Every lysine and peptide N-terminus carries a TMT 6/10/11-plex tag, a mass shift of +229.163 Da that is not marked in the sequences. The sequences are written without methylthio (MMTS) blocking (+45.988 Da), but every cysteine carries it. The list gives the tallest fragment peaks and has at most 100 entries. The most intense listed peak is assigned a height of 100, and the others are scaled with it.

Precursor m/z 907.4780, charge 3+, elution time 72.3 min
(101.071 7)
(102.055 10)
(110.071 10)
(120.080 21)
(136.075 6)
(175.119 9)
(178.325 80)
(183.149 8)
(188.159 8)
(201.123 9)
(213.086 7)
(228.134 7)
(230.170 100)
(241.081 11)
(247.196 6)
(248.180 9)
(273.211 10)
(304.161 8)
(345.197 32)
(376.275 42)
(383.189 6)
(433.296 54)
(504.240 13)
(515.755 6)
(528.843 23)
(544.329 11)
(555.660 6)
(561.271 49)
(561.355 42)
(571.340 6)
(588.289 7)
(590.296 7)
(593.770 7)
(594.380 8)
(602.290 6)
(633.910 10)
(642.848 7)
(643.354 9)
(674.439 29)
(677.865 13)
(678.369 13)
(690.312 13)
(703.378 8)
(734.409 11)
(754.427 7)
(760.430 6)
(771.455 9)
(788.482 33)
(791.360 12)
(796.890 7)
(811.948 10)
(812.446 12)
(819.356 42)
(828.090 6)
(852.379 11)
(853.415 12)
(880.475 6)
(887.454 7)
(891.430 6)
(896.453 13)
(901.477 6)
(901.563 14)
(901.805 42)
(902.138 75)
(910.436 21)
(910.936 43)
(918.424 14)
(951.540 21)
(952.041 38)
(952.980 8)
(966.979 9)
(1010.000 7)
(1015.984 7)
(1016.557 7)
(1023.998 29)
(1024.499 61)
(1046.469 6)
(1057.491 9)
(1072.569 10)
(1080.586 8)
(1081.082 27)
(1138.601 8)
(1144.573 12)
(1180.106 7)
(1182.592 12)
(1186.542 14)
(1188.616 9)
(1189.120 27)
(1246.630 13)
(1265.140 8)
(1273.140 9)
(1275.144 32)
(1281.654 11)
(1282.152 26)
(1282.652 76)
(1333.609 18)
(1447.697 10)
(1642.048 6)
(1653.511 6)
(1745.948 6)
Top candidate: DTDEEVREFLQNNLNLQGK, probability 0.99
PTMs: only the fixed ones
Molecular formula: C111[13C]8H192N30[15N]2O40
Calculated monoisotopic mass: 2719.4183 Da
Error: -2.2 ppm
Bonds covered: 13 of 18
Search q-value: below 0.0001
Measured neutral mass: 2719.412 Da
Peak annotations:
y1 376.28
y2 433.30
y3 561.36
y4 674.44
y5 788.48
y6 901.56
y14++ 951.54
y16++ 1080.59
y18++ 1188.62
b1 345.20
b3 561.27
b4 690.31
b5 819.36
b6 918.42
b8++ 602.29
b12++ 853.42
b13++ 910.44
b14++ 966.98
b15++ 1024.00
b17++ 1144.57
y3-NH3 544.33
y5-NH3 771.46
y18-NH3++ 1180.11
b7-NH3 1057.49
b8-NH3 1186.54
b8-NH3++ 593.77
b9-NH3 1333.61
a5 791.36
prec-H2O+++ 901.48
prec-NH3+++ 901.81
imm Q 101.07
imm E 102.06
imm F 120.08
cleaved tag 230.17
prec-NH3+++ 13C 902.14
b13++ 13C 910.94
y14++ 13C 952.04
b15++ 13C 1024.50

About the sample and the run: Source organism: Mus musculus. Recorded for this sample: strain: C57BL/6J; material: quadriceps muscle; extract: TiO2 phosphopeptide enrichment (acetyl-lysine flow-through); sex: female; mixed groups: young, aged, aged + Corylin, pooled reference. Digested with trypsin. Mass spectrometer: Orbitrap Fusion Lumos.